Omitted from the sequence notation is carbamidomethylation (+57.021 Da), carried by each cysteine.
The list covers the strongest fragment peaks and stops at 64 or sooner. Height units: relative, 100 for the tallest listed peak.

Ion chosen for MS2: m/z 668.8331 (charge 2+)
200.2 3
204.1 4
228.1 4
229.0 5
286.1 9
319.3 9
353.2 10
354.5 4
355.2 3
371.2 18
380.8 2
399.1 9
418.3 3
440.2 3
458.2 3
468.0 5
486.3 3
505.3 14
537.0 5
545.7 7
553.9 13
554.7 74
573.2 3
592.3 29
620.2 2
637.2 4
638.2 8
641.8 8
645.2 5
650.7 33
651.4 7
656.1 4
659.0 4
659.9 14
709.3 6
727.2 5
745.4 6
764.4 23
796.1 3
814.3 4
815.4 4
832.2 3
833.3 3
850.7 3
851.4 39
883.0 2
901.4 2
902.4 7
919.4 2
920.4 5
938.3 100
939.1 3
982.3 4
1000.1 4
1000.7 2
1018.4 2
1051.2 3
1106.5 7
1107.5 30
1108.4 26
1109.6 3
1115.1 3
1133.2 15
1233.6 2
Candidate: LDGLSSTASSVDGK [0.99]
Elemental formula: C54H93N15O24 | Calculated monoisotopic mass: 1335.6518 Da | Precursor error: -0.1 ppm | Bonds covered: 10 of 13 | Protein match: Peroxidase (Os03g0762400, A3AMY5)
Peak assignments:
200.2 3 unassigned
204.1 4 y2
228.1 4 unassigned
229.0 5 b2
286.1 9 b3
319.3 9 y3
353.2 10 unassigned
354.5 4 unassigned
355.2 3 unassigned
371.2 18 a4
380.8 2 unassigned
399.1 9 b4
418.3 3 y4
440.2 3 unassigned
458.2 3 a5
468.0 5 unassigned
486.3 3 b5
505.3 14 y5
537.0 5 unassigned
545.7 7 unassigned
553.9 13 unassigned
554.7 74 y12(2+)
573.2 3 b6
592.3 29 y6
620.2 2 unassigned
637.2 4 unassigned
638.2 8 unassigned
641.8 8 unassigned
645.2 5 unassigned
650.7 33 unassigned
651.4 7 unassigned
656.1 4 unassigned
659.0 4 unassigned
659.9 14 p-H2O(2+)
709.3 6 unassigned
727.2 5 b8-H2O
745.4 6 b8
764.4 23 y8
796.1 3 unassigned
814.3 4 b9-H2O
815.4 4 unassigned
832.2 3 b9
833.3 3 y9-H2O
850.7 3 unassigned
851.4 39 y9
883.0 2 unassigned
901.4 2 b10-H2O
902.4 7 unassigned
919.4 2 b10
920.4 5 y10-H2O
938.3 100 y10
939.1 3 y10+i
982.3 4 unassigned
1000.1 4 unassigned
1000.7 2 unassigned
1018.4 2 b11
1051.2 3 unassigned
1106.5 7 unassigned
1107.5 30 unassigned
1108.4 26 unassigned
1109.6 3 unassigned
1115.1 3 unassigned
1133.2 15 b12
1233.6 2 unassigned

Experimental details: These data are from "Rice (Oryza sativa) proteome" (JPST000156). The sample comes from Oryza sativa. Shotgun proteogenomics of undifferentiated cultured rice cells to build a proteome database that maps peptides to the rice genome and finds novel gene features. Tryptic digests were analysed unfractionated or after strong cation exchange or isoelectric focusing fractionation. Experimental condition: material: undifferentiated cultured cells; extract: tryptic digest; fraction: SCX fraction 1. Digest: trypsin. The experiment used LTQ Orbitrap as its mass spectrometer. Expect fragment mass errors of up to 0.5 m/z.